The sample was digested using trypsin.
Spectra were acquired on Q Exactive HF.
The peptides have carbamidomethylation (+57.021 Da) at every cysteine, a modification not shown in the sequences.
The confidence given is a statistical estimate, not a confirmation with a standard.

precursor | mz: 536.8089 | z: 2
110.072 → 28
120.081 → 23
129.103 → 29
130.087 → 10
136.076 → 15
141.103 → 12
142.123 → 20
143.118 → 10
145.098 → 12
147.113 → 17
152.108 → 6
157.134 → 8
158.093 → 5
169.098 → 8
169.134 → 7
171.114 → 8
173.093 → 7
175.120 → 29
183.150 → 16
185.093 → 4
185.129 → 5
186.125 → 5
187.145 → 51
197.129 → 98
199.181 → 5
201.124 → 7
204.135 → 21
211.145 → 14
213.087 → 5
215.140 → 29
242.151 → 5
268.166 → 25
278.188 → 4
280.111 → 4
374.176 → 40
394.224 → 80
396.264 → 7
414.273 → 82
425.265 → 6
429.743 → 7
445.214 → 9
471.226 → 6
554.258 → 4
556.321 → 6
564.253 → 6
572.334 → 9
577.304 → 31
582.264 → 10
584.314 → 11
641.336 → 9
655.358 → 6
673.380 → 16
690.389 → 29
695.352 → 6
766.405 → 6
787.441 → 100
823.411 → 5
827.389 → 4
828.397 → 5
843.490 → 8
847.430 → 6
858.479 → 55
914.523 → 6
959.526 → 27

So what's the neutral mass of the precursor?
Evaluating 2 × (m/z − 1.00728) gives 1071.603 Da.

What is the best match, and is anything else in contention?
ITAPLM(diox)PLGK
Confidence in the match: probable, 90%

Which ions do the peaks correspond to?
y1 at 147.11, y2 at 204.14, y4 at 414.27, y5 at 577.30, y6 at 690.39, y7 at 787.44, y7^2 at 394.22, y8 at 858.48, y8^2 at 429.74, y9 at 959.53, b2 at 215.14, y1-H2O at 129.10, y1-NH3 at 130.09, y2-H2O at 186.13, y4-H2O at 396.26, b2-H2O at 197.13, b3-H2O at 268.17, b6-H2O at 641.34, a2 at 187.15, AP-CO internal at 141.10, LG-CO internal at 143.12, TA-CO internal at 145.10, AP internal at 169.10, LG internal at 171.11, TA internal at 173.09, PL-CO internal at 183.15, PL internal at 211.15, PLM(diox) internal at 374.18, APLM(diox) internal at 445.21, PLM(diox)P internal at 471.23, PLM(diox)PL internal at 584.31

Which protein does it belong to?
Laminin subunit gamma-2 (LAMC2, Q13753), residues 296 to 305.

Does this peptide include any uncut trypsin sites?
None present.

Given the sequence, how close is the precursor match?
We calculate m/z 536.8072, so the error is +3.2 ppm.

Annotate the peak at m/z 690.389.
The signal at m/z 690.389 corresponds to y6, namely the last 6 residues (LMPLGK), charge 1+.